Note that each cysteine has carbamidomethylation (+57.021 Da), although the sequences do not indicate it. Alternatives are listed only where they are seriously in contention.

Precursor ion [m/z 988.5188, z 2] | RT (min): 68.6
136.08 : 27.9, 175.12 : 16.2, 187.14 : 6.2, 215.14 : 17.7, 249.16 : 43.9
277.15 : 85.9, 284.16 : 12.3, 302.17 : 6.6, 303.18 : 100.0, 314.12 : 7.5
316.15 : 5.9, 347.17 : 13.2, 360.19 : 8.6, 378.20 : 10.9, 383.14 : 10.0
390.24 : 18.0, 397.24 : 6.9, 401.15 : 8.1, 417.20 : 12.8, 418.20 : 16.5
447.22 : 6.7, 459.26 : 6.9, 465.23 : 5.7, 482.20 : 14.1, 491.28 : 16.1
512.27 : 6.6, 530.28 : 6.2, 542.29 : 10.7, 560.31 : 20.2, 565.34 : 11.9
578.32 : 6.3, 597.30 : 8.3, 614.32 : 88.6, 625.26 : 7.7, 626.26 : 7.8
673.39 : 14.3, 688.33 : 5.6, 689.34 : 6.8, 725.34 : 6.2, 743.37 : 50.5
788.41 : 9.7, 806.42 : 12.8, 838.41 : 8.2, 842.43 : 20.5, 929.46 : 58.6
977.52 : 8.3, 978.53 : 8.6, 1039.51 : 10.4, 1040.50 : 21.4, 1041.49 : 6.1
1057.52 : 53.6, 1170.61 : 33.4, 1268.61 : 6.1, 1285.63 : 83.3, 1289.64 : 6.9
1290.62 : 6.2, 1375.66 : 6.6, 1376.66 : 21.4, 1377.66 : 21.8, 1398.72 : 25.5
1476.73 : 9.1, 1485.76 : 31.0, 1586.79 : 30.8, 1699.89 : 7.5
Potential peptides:
  LYITSIDIQSVEPVDQR - 99%
Calculated monoisotopic mass: 1975.0262 Da
Precursor error: -1.6 ppm
Matched intensity: 80%
Bonds covered: 14 of 16
Protein match: Major vault protein (LOC116290889, A0A6P8HMK9)
Position in protein: 650-666
Measured neutral mass: 1975.023 Da
Stretches of unproven order: L1-Y2, P13-V14
Annotated peaks:
imm Y 136.08
y1 175.12
int. IT-CO 187.14
int. IT 215.14
a2 249.16
b2 277.15
int. ITS-H2O 284.16
int. ITS 302.17
y2 303.18
int. SID 316.15
int. YIT-H2O 360.19
int. YIT 378.20
b3 390.24
int. TSID 417.20
y3 418.20
y8 2+ 465.23
b4 491.28
b5-H2O 560.31
b5 578.32
y5-NH3 597.30
y5 614.32
b6-H2O 673.39
y6 743.37
b7-H2O 788.41
b7 806.42
y7 842.43
y8 929.46
y9-H2O 1039.51
y9-NH3 1040.50
y9 1057.52
y10 1170.61
y11-NH3 1268.61
y11 1285.63
y12 1398.72
y13 1485.76
y14 1586.79
y15 1699.89

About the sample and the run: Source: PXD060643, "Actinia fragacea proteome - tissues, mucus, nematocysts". Biological source: Actinia fragacea. Sample conditions: material: nematocysts; extract: SDT buffer protein extract, trypsin digest. Proteolytic enzyme: trypsin. What were the spectra measured on? Q Exactive HF.